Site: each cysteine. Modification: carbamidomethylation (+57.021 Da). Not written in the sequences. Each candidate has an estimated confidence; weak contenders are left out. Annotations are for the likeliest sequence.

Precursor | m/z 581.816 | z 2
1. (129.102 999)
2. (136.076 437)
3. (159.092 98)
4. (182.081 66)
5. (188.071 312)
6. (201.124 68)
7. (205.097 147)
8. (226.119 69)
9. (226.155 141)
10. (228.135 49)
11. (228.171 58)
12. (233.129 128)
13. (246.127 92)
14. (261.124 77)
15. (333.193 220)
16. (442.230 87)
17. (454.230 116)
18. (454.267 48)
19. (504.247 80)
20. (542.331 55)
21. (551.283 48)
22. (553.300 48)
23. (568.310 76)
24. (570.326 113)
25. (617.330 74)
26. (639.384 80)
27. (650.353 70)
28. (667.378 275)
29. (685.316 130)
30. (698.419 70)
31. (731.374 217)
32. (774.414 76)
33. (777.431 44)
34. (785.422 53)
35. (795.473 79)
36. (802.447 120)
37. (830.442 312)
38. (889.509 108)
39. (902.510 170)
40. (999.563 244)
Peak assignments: 205.097 (y1) | 333.193 (y2) | 774.414 (y6) | 902.510 (y7) | 999.563 (y8) | 261.124 (b2) | 504.247 (b4) | 617.330 (b5) | 731.374 (b6) | 830.442 (b7) | 233.129 (a2) | 802.447 (a7) | 442.230 (DINV internal) | 454.267 (PKDI internal) | 568.310 (PKDIN internal) | 667.378 (PKDINV internal) | 136.076 (imm Y) | 159.092 (imm W)
Rank 1: YPKDINVKW
Probability correct: 0.99
Modified residues: none; Calculated monoisotopic mass: 1161.6182 Da; Intensity explained: 50%; Bonds covered: 8 of 8; Order not shown by the fragments: none

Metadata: In terms of species, the sample is from Caenorhabditis elegans. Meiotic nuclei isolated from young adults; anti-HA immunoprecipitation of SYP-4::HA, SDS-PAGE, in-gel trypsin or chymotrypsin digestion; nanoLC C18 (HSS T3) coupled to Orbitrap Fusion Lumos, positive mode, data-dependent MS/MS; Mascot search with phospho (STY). The sample: strain: syp-4::ha(ie29); gfp::cosa-1(meIs8); genotype: HA-tagged SYP-4, GFP-tagged COSA-1; material: meiotic nuclei from germline; time: young adult (48 hours after L1); medium: peptone-enriched nematode growth medium with E. coli OP50; treatment: bait: anti-HA antibody (SYP-4::HA); extract: anti-HA immunoprecipitation, in-gel digestion. The proteins had been digested by chymotrypsin.